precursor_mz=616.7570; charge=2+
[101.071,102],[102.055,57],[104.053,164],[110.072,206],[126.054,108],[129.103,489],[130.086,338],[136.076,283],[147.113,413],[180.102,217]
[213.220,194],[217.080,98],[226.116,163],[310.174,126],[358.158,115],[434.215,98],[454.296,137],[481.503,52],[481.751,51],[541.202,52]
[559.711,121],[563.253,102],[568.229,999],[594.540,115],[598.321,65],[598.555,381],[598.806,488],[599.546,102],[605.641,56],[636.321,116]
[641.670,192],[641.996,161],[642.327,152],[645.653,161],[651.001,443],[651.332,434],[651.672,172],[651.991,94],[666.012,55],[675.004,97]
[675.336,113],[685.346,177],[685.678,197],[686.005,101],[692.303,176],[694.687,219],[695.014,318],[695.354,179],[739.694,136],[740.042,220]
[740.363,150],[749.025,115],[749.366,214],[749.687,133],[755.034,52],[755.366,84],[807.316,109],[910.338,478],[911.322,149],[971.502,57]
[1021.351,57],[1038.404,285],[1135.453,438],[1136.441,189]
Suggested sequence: PPQCDEEVCGR (0.99)
Modifications: none
Protein's organism: Mus musculus
Precursor neutral mass: 1231.499 Da
Order taken from the database: V8-R11
Peaks accounted for:
[101.071,102] "Imm-Q",[102.055,57] "Imm-E",[104.053,164] "n/a",[110.072,206] "n/a",[126.054,108] "n/a",[129.103,489] "n/a",[130.086,338] "n/a",[136.076,283] "n/a",[147.113,413] "n/a",[180.102,217] "n/a"
[213.220,194] "n/a",[217.080,98] "n/a",[226.116,163] "n/a",[310.174,126] "n/a",[358.158,115] "int. EEV",[434.215,98] "y4",[454.296,137] "n/a",[481.503,52] "n/a",[481.751,51] "n/a",[541.202,52] "b5"
[559.711,121] "y10-NH3(2+)",[563.253,102] "y5",[568.229,999] "y10(2+)",[594.540,115] "n/a",[598.321,65] "n/a",[598.555,381] "n/a",[598.806,488] "n/a",[599.546,102] "n/a",[605.641,56] "n/a",[636.321,116] "n/a"
[641.670,192] "n/a",[641.996,161] "n/a",[642.327,152] "n/a",[645.653,161] "n/a",[651.001,443] "n/a",[651.332,434] "n/a",[651.672,172] "n/a",[651.991,94] "n/a",[666.012,55] "n/a",[675.004,97] "n/a"
[675.336,113] "n/a",[685.346,177] "n/a",[685.678,197] "n/a",[686.005,101] "n/a",[692.303,176] "y6",[694.687,219] "n/a",[695.014,318] "n/a",[695.354,179] "n/a",[739.694,136] "n/a",[740.042,220] "n/a"
[740.363,150] "n/a",[749.025,115] "n/a",[749.366,214] "n/a",[749.687,133] "n/a",[755.034,52] "n/a",[755.366,84] "n/a",[807.316,109] "y7",[910.338,478] "y8",[911.322,149] "n/a",[971.502,57] "n/a"
[1021.351,57] "n/a",[1038.404,285] "y9",[1135.453,438] "y10",[1136.441,189] "n/a"

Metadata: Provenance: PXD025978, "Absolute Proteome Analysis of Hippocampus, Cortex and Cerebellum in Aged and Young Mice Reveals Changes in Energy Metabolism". Sampled organism(s): Mus musculus. The sample: strain: C57BL/10J; extract: SDS lysate, MED FASP LysC and trypsin digest. The proteins had been digested by trypsin. Run on Q Exactive HF, fragmented with HCD.